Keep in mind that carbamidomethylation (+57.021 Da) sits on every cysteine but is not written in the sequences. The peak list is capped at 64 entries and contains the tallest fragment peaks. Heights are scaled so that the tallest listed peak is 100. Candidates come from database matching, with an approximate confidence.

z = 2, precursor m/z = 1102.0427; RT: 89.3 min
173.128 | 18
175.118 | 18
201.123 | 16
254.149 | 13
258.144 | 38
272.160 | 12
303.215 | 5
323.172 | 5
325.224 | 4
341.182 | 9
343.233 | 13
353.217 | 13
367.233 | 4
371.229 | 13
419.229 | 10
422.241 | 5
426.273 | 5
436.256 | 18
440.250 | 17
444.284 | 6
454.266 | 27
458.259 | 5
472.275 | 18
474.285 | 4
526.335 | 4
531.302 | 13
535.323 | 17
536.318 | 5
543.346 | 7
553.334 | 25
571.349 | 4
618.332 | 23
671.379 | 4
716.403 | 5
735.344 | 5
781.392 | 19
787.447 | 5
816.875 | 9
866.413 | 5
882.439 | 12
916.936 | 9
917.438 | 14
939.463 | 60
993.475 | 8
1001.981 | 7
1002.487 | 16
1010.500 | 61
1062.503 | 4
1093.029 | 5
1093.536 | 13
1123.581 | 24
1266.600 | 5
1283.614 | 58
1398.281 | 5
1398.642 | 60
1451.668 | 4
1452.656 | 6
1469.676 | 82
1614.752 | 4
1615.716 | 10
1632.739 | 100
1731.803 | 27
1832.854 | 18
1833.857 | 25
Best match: SLGLTVYADCLAGTYSGGNKR
Posterior probability: 99%
Modified residues: only the fixed ones | Elemental formula: C94H151N27O32S | Bonds covered: 18 of 20 | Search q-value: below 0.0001 | Source protein: Retinal-specific phospholipid-transporting ATPase ABCA4 (ABCA4, P78363) | Position in protein: 2057-2077 | Protein's organism: Homo sapiens | Observed mass: 2202.071 Da
Peaks accounted for:
175.118 y1
303.215 y2
474.285 y4
531.302 y5
618.332 y6
781.392 y7
882.439 y8
939.463 y9
1010.500 y10
1123.581 y11
1283.614 y12
1398.642 y13
1469.676 y14
735.344 y14^2
1632.739 y15
816.875 y15^2
1731.803 y16
866.413 y16^2
1832.854 y17
916.936 y17^2
1001.981 y19^2
201.123 b2
258.144 b3
371.229 b4
472.275 b5
571.349 b6
993.475 y10-NH3
1266.600 y12-NH3
1451.668 y14-H2O
1452.656 y14-NH3
1615.716 y15-NH3
353.217 b4-H2O
454.266 b5-H2O
553.334 b6-H2O
716.403 b7-H2O
1062.503 b10-H2O
173.128 a2
343.233 a4
444.284 a5
543.346 a6
1093.029 parent-H2O^2
1093.536 parent-NH3^2
254.149 int GLT-H2O
272.160 int GLT
917.438 y17^2+i
1002.487 y19^2+i
1833.857 y17+i

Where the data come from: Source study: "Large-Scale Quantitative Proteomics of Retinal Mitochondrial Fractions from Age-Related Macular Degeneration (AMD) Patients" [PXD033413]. Sample origin: Homo sapiens. Conditions of this sample: material: retinal pigment epithelium, organelle-enriched fraction; clinical group: early AMD (Minnesota Grading System stage 2). Proteolysis was carried out with trypsin. Instrument: Orbitrap Fusion Lumos.